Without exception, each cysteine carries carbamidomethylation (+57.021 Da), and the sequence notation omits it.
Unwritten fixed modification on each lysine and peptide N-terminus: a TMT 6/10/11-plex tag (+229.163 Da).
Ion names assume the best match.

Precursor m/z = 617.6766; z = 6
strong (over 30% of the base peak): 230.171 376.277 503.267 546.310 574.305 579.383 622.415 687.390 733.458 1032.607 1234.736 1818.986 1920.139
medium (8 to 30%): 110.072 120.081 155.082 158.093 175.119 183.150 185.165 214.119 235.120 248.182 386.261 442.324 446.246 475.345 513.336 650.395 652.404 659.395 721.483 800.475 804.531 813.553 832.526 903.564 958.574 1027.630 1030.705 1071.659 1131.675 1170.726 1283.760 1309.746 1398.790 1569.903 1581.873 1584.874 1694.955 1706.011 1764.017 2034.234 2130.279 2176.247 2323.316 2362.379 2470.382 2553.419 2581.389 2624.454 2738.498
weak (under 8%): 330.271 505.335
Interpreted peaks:
376.277: y1+ +K
513.336: y2+ +H
650.395: y3+ +H
1283.760: y6+ +EKF
1398.790: y7+ +D
1584.874: y8+ +W
1818.986: y10+ +PH
2176.247: y11+ +K
2323.316: y12+ +F
2470.382: y13+ +F
446.246: b2+ +TD
503.267: b3+ +G
574.305: b4+ +A
687.390: b5+ +L
800.475: b6+ +L
2553.419: y14-CH4SO+
2624.454: y15-CH4SO+
2738.498: y16-CH4SO+
546.310: a4+
659.395: a5+
652.404: internal FFK
110.072: H immonium
120.081: F immonium
230.171: cleaved tag
Candidate peptides:
  TDGALLVNAM[Oxidation]FFKPHWDEKFHHK (0.99)
Elemental formula: C162[13C]16H266N38[15N]4O41S | Bonds covered: 15 of 22 | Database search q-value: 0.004 | Observed mass: 3700.016 Da | Order not fixed by the main ion series: T1-D2, V7-M10, P14-H15, E18-F20

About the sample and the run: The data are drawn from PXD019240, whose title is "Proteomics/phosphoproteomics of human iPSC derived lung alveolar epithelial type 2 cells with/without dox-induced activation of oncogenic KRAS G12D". The analysed material came from Homo sapiens. Sample conditions: strain: iPSC line with NKX2-1 GFP and SFTPC tdTomato reporters; material: iPSC-derived alveolar epithelial type 2 cells; genotype: doxycycline-inducible KRAS G12D in AAVS1; extract: whole proteome; tmt mix: doxycycline vs vehicle. The proteins had been digested by trypsin. Run on Q Exactive HF-X. These are deconvoluted peaks, so an ion of higher charge, the precursor included, can appear at its 1+ m/z.